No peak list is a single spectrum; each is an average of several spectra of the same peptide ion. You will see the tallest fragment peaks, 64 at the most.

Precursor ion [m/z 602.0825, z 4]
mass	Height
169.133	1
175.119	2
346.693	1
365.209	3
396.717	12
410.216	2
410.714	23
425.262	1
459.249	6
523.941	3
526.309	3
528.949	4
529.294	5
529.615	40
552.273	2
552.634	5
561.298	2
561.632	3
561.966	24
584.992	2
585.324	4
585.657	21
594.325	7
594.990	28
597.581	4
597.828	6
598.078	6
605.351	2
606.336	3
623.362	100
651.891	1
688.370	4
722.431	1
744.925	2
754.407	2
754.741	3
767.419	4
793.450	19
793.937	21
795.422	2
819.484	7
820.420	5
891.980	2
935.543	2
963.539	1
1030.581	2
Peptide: [+144.1021]-K[+144.1021]NC[+57.0215]EPGEK[+144.1021]PNPVPTHLR
Chance of being right: 99%
Alternative assignments: none
Calculated monoisotopic mass: 2404.3011 Da; Intensity explained: 72%; Backbone bonds with an ion: 10 of 16
Interpreted peaks:
- y1, 175.119
- b4^2, 410.714
- y3, 425.262
- y4, 526.309
- b10^3, 529.615
- b7^2, 552.273
- b11^3, 561.966
- b12^3, 594.990
- p-H2O^4, 597.581
- p-NH3^4, 597.828
- p-NH3^4+i, 598.078
- y5-H2O, 605.351
- y5-NH3, 606.336
- y5, 623.362
- y10^2, 651.891
- b8^2, 688.370
- y6, 722.431
- y12^2, 744.925
- int. PGEK[+144.1021]PN, 767.419
- y13^2, 793.450
- y7, 819.484
- b4, 820.420
- b12^2, 891.980
- y9, 1030.581

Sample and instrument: Taxonomy: Plasmodium falciparum. The technique used to fragment the peptides was HCD.